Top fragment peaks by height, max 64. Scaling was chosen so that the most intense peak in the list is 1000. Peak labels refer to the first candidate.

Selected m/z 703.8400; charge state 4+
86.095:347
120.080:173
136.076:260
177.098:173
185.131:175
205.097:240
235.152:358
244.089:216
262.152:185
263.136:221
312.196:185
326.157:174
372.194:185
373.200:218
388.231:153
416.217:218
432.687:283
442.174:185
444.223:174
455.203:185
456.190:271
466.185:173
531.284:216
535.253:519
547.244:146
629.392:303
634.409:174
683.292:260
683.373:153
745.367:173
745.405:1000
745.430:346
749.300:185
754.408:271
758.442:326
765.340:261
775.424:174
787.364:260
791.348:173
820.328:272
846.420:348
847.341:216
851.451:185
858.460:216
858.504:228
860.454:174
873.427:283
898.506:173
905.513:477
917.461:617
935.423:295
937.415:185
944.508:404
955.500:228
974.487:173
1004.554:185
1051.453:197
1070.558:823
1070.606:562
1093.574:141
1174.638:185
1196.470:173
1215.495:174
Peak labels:
- 262.152: y2
- 745.405: y6
- 373.200: y6++
- 858.504: y7
- 1070.558: y9
- 205.097: b2
- 1051.453: b11
- 955.500: y8-H2O
- 1196.470: b12-H2O
- 416.217: internal-ISSQ
- 86.095: immonium L/I
- 120.080: immonium F
- 136.076: immonium Y
Putative IDs:
#1 GFSSTDGDAVNYISSQLPDLPILC[+57.0215]SR (weak, 60%)

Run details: The sample was prepared from Homo sapiens. Peptides were produced with trypsin as the protease. Acquired on TripleTOF 5600.